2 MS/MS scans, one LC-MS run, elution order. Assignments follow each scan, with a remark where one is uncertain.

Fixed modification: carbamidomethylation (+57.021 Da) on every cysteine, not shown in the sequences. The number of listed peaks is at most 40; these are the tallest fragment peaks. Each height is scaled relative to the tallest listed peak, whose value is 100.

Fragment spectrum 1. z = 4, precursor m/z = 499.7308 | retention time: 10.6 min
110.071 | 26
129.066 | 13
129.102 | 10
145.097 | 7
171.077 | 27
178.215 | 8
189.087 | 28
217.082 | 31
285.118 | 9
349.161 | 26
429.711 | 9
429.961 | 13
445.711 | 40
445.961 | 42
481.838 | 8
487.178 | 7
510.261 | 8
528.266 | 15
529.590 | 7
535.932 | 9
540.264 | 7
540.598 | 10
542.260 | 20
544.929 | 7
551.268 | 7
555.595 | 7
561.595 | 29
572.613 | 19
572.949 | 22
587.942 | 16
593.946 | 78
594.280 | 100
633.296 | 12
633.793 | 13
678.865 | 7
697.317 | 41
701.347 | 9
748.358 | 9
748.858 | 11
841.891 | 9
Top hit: TDPPKTHM[+15.9949]THHPISDHE
Match probability: 80%
Annotation: 110.07 (imm(H)) | 189.09 (a2) | 217.08 (b2) | 285.12 (y2) | 349.16 (y6++) | 445.71 (y15++++) | 445.96 (y15++++ isotope) | 487.18 (y4) | 561.60 (y14+++) | 593.95 (y15+++) | 594.28 (y15+++ isotope) | 697.32 (y6) | 841.89 (y14++)

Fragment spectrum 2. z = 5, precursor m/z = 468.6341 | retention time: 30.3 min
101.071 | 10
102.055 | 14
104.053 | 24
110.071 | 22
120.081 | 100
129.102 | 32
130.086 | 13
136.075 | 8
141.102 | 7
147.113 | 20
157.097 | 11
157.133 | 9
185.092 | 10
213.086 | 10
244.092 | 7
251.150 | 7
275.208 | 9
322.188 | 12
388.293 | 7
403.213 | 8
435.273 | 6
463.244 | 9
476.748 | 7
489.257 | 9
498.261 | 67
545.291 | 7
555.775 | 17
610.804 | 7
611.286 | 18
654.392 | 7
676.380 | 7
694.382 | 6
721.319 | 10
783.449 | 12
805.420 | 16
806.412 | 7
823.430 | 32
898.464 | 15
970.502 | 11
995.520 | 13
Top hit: LAHLTGTEFMQDPDEEHLKK
Match probability: 99%
Elemental formula: C102H159N27O34S
Annotation: 101.07 (imm(Q)) | 102.06 (imm(E)) | 104.05 (imm(M)) | 110.07 (imm(H)) | 120.08 (imm(F)) | 129.10 (y1-H2O) | 130.09 (y1-NH3) | 147.11 (y1) | 157.13 (a2) | 185.09 (int DP-CO) | 213.09 (int DP) | 244.09 (int QD) | 251.15 (int HL) | 275.21 (y2) | 322.19 (b3) | 388.29 (y3) | 403.21 (b8-H2O++) | 435.27 (b4) | 476.75 (b9-H2O++) | 489.26 (y8-H2O++) | 498.26 (y8++) | 555.78 (y9++) | 610.80 (y10-H2O++) | 611.29 (y10-NH3++) | 654.39 (y5) | 676.38 (b7-H2O) | 694.38 (b7) | 721.32 (int PDEEHL) | 805.42 (b8-H2O) | 806.41 (b8-H2O isotope) | 823.43 (b8) | 898.46 (y7) | 970.50 (b9) | 995.52 (y8)

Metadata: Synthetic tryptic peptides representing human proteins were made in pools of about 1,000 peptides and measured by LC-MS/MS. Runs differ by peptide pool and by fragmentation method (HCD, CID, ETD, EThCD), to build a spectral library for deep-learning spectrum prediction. Conditions of this sample: run type: standard; material: synthetic tryptic peptide pool. Instrument used: Orbitrap Fusion ETD. Fragmentation used: HCD. These are synthetic peptides, not a digest.